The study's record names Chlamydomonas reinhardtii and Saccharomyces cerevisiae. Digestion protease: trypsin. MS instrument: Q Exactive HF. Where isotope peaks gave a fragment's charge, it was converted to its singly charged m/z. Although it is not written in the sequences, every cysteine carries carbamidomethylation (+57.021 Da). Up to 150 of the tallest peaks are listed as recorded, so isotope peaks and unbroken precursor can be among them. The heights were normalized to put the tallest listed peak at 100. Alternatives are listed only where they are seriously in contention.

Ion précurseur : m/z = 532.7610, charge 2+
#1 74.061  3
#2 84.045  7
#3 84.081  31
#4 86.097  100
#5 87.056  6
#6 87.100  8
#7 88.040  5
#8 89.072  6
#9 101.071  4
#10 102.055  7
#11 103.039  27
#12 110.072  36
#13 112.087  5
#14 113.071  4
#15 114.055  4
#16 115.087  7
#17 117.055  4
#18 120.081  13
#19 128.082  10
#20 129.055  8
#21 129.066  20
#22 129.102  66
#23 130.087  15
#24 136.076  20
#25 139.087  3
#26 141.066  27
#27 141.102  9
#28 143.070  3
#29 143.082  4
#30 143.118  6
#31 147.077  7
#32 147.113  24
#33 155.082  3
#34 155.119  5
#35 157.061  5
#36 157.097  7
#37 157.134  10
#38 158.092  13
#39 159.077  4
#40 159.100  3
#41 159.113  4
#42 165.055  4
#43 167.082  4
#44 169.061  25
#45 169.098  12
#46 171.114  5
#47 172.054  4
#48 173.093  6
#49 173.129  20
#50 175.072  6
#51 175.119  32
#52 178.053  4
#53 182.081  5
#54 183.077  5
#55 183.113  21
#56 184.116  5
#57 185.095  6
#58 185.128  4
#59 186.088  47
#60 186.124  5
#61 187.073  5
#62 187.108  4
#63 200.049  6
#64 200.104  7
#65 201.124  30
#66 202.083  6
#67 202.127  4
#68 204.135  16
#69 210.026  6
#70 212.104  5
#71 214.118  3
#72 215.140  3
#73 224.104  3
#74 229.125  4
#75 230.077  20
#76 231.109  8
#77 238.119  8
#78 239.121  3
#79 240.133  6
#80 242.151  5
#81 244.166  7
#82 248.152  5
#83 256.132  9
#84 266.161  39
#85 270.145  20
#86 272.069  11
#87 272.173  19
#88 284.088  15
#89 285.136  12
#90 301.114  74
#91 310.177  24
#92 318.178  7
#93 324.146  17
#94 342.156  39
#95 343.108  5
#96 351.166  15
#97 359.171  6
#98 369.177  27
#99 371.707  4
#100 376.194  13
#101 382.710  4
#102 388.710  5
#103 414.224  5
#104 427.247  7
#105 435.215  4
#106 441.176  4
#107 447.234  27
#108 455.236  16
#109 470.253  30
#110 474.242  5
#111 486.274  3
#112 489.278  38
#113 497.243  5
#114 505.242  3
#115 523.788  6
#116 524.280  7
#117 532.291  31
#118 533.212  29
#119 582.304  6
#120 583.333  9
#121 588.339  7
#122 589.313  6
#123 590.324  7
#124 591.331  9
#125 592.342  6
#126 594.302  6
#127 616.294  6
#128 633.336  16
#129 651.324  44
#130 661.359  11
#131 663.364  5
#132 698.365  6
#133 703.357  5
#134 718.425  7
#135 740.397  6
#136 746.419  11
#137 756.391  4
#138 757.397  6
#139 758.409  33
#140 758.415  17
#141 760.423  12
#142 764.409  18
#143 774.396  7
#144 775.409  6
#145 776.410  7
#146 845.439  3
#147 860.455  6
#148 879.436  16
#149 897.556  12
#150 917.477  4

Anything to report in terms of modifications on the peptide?
Modifications to report: none.

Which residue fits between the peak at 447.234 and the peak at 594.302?
The peaks are 147.068 apart, matching phenylalanine (F) with residue mass 147.068.

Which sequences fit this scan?
* ANDIGFHKY - 99%

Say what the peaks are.
84.081 -> immonium K-NH3; 86.097 -> immonium L/I; 87.056 -> immonium N; 87.100 -> immonium L/I isotope; 88.040 -> immonium D; 110.072 -> immonium H; 120.081 -> immonium F; 136.076 -> immonium Y; 158.092 -> a_2; 169.061 -> b_2-NH3; 182.081 -> y_1; 186.088 -> b_2; 284.088 -> b_3-NH3; 301.114 -> b_3; 310.177 -> y_2; 342.156 -> GFH internal; 382.710 -> y_6++; 447.234 -> y_3; 470.253 -> GFHK internal; 497.243 -> y_8++; 594.302 -> y_4; 651.324 -> y_5; 764.409 -> y_6; 879.436 -> y_7

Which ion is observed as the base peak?
m/z 86.097, ion immonium L/I, the immonium ion of leucine or isoleucine.

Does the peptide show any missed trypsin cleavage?
After K8; 1 in total.

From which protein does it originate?
Small ribosomal subunit protein uS14B (RPS29B, P41058, Saccharomyces cerevisiae), residues 47 to 55.